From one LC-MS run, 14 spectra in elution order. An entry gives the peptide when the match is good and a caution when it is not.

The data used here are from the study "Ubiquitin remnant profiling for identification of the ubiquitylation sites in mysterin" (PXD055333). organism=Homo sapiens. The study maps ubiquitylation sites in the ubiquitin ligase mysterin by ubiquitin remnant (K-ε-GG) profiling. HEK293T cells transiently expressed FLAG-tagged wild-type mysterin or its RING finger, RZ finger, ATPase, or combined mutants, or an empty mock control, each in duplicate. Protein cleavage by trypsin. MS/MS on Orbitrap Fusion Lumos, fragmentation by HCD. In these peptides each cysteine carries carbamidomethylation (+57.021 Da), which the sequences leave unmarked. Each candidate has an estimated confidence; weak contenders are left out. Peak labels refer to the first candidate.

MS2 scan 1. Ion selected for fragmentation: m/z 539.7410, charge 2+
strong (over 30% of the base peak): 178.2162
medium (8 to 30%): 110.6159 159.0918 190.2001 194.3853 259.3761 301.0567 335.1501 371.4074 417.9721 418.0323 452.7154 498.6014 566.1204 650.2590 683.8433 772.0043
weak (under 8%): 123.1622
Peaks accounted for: 335.1501 -> y2 | 650.2590 -> y5 | 159.0918 -> immonium W
Call: WK(gg)AEDCR
Estimated confidence: fairly confident
Other possibilities: none found
Mods: a diglycine remnant of ubiquitin on K2 | Precursor error: +1.2 ppm | Cleavages seen: 2 of 6

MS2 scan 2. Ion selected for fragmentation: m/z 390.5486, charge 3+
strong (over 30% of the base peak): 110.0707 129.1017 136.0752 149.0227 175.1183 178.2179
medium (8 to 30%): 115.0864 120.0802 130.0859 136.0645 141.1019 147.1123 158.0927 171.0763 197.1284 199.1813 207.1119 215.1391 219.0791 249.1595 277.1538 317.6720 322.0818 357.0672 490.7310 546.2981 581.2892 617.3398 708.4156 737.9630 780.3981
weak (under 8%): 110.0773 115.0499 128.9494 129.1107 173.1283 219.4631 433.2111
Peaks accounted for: 175.1183 -> y1 | 546.2981 -> y3 | 617.3398 -> y4 | 780.3981 -> y5 | 277.1538 -> b2 | 158.0927 -> y1-NH3 | 249.1595 -> a2 | 136.0752 -> immonium Y
Call: YIIYAK(gg)ER
Estimated confidence: confident
Other possibilities: none found
Mods: a diglycine remnant of ubiquitin on K6 | Precursor error: -0.1 ppm | Cleavages seen: 5 of 7

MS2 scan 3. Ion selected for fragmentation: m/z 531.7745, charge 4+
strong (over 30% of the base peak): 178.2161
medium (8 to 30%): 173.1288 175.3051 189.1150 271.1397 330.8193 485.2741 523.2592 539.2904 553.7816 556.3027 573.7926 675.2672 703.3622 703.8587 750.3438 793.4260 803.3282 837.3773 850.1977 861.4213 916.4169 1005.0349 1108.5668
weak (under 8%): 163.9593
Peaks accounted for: 750.3438 -> y6 | 837.3773 -> y7 | 553.7816 -> y10^2+ | 703.3622 -> y12^2+ | 485.2741 -> b4 | 556.3027 -> b5 | 539.2904 -> b5-NH3 | 703.8587 -> y12^2+ 13C
Call: KENLAYGK(gg)GVLSGEECKK
Estimated confidence: fairly confident
Other possibilities: none found
Mods: a diglycine remnant of ubiquitin on K8 | Precursor error: +0.4 ppm | Cleavages seen: 6 of 17

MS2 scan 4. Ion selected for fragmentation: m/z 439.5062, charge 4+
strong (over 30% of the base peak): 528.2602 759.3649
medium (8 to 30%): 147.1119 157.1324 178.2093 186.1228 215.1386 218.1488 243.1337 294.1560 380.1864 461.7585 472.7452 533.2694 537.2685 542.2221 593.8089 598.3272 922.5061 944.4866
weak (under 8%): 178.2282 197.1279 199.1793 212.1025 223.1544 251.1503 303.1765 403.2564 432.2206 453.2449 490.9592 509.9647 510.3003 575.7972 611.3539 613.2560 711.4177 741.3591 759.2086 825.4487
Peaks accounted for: 147.1119 -> y1 | 598.3272 -> y5 | 711.4177 -> y6 | 825.4487 -> y7 | 922.5061 -> y8 | 461.7585 -> y8^2+ | 509.9647 -> y12^3+ | 453.2449 -> y8-NH3^2+ | 510.3003 -> y12^3+ 13C
Call: AGVHIK(gg)LPNLGKHEK
Estimated confidence: fairly confident
Other possibilities: none found
Mods: a diglycine remnant of ubiquitin on K6 | Precursor error: +0.3 ppm | Cleavages seen: 6 of 14

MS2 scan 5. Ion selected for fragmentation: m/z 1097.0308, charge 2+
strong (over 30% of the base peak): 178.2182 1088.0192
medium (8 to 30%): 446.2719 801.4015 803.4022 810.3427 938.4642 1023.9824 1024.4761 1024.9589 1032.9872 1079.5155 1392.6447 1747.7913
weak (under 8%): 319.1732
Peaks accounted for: 446.2719 -> y3 | 1392.6447 -> y11 | 801.4015 -> b7 | 938.4642 -> b8 | 1747.7913 -> b15 | 1023.9824 -> b17^2+ | 1088.0192 -> precursor-H2O^2+ | 1024.4761 -> b17^2+ 13C
Call: RGQTCVVHYTGMLEDGK(gg)K
Estimated confidence: tentative
Other possibilities: none found

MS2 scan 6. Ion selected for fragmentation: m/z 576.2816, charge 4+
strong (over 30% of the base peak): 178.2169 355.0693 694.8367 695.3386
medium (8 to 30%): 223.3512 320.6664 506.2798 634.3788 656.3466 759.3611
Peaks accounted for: 506.2798 -> y4 | 634.3788 -> y5 | 694.8367 -> y12^2+ | 759.3611 -> y13^2+ | 656.3466 -> b4 | 695.3386 -> y12^2+ 13C
Call: LK(gg)NWEEGGYFNTDKPHPR
Estimated confidence: fairly confident
Other possibilities: none found
Mods: a diglycine remnant of ubiquitin on K2 | Precursor error: +2.0 ppm | Cleavages seen: 5 of 17

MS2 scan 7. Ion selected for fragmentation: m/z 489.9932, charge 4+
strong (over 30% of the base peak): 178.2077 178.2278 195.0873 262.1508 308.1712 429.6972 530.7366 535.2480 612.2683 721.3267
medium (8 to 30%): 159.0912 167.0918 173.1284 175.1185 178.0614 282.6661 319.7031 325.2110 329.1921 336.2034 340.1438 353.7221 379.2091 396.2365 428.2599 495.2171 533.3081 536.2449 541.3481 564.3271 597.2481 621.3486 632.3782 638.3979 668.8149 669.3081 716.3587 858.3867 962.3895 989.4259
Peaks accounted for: 175.1185 -> y1 | 262.1508 -> y2 | 535.2480 -> y5 | 721.3267 -> y6 | 858.3867 -> y7 | 429.6972 -> y7^2+ | 989.4259 -> y8 | 495.2171 -> y8^2+ | 530.7366 -> y9^2+ | 612.2683 -> y10^2+ | 668.8149 -> y11^2+ | 195.0873 -> b2 | 308.1712 -> b3 | 379.2091 -> b4 | 621.3486 -> b5 | 167.0918 -> a2 | 340.1438 -> AMH internal | 564.3271 -> HLAK(gg) internal | 159.0912 -> immonium W
Call: GHLAK(gg)IYAMHWGTDSR
Estimated confidence: confident
Other possibilities: none found
Mods: a diglycine remnant of ubiquitin on K5 | Precursor error: +0.6 ppm | Cleavages seen: 12 of 15

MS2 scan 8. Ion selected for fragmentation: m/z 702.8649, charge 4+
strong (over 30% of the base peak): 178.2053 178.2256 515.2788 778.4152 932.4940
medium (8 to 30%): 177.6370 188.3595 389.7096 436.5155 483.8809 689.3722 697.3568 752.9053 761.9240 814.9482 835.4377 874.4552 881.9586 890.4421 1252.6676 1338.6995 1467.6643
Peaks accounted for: 778.4152 -> y8 | 389.7096 -> y8^2+ | 835.4377 -> y9 | 932.4940 -> y10 | 515.2788 -> y11^2+ | 1338.6995 -> b12 | 890.4421 -> b17^2+ | 752.9053 -> b14-H2O^2+
Call: AK(gg)AADRLPNLSSPSAEGPPGPPSGPAPR
Estimated confidence: tentative
Other possibilities: none found

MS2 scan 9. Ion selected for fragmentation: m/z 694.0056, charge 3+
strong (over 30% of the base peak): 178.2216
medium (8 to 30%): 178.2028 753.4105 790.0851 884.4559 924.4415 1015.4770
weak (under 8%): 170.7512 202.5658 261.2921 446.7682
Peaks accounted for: 753.4105 -> y7 | 884.4559 -> y8 | 1015.4770 -> y9
Call: MTPHEK(gg)QVMMFSATLSK
Estimated confidence: tentative
Other possibilities: none found

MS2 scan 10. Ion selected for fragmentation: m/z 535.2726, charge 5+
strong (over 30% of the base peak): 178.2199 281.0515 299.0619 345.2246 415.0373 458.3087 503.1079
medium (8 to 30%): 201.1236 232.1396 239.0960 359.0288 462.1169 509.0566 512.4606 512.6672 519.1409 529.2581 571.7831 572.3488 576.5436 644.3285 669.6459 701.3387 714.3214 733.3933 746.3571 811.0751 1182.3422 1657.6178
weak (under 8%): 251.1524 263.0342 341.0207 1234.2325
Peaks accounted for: 232.1396 -> y2 | 345.2246 -> y3 | 458.3087 -> y4 | 572.3488 -> y5
Call: K(gg)YCQRPCDNLHLCKLNLLGR
Estimated confidence: tentative
Other possibilities: KYCQRPCDNLHLCK(gg)LNLLGR (doubtful)

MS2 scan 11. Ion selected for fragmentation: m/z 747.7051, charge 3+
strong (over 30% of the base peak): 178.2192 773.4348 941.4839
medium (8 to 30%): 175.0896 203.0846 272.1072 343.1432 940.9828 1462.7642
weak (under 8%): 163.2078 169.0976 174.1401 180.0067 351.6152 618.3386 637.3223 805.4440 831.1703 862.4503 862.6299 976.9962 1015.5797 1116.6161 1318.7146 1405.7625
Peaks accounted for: 773.4348 -> y7 | 1015.5797 -> y8 | 1116.6161 -> y9 | 1318.7146 -> y11 | 1405.7625 -> y12 | 1462.7642 -> y13 | 940.9828 -> y17^2+ | 203.0846 -> b2 | 272.1072 -> b3-H2O | 343.1432 -> b4-H2O | 175.0896 -> a2 | 169.0976 -> AP internal | 941.4839 -> y17^2+ 13C
Call: MASAPASYGSTTTK(gg)PMGLLSR
Estimated confidence: fairly confident
Other possibilities: none found
Mods: a diglycine remnant of ubiquitin on K14 | Precursor error: +0.2 ppm | Cleavages seen: 8 of 20

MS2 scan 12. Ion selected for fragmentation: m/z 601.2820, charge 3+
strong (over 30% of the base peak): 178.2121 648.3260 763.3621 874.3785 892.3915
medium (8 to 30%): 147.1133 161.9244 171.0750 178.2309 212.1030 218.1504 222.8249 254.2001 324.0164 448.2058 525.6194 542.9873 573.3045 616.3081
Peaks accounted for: 147.1133 -> y1 | 218.1504 -> y2 | 448.2058 -> y4 | 648.3260 -> y6 | 892.3915 -> y8 | 616.3081 -> b4 | 874.3785 -> y8-H2O
Call: MK(gg)ELFFEDSIDDAK
Estimated confidence: fairly confident
Other possibilities: none found
Mods: a diglycine remnant of ubiquitin on K2 | Precursor error: +0.1 ppm | Cleavages seen: 6 of 13

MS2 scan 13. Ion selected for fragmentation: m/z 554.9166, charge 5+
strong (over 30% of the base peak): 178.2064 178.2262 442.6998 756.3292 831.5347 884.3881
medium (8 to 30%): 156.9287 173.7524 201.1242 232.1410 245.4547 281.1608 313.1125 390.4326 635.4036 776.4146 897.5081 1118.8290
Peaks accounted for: 635.4036 -> y5 | 831.5347 -> y7 | 897.5081 -> y15^2+ | 201.1242 -> b2
Call: ISAK(gg)AALAHPFFQDVTKPVPHLRL
Estimated confidence: tentative
Other possibilities: none found

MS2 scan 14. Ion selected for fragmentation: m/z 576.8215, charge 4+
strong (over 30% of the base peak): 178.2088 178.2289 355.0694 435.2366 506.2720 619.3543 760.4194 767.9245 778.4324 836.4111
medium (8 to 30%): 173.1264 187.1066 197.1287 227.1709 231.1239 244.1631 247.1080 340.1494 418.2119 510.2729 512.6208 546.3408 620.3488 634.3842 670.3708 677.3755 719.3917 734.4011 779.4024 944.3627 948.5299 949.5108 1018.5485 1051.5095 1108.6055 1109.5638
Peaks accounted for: 244.1631 -> y2 | 187.1066 -> y3^2+ | 510.2729 -> y4 | 1108.6055 -> y9 | 719.3917 -> y11^2+ | 767.9245 -> y12^2+ | 340.1494 -> b3-H2O
Call: EIDVISIPSK(gg)CLLLVHEPK
Estimated confidence: fairly confident
Other possibilities: none found
Mods: a diglycine remnant of ubiquitin on K10 | Precursor error: +0.4 ppm | Cleavages seen: 6 of 18
Probably co-isolated: RLYIMTLGCLAPYR (3+, m/z 576.31): 506.2720 -> y4 | 619.3543 -> y5 | 677.3755 -> b5 | 948.5299 -> b8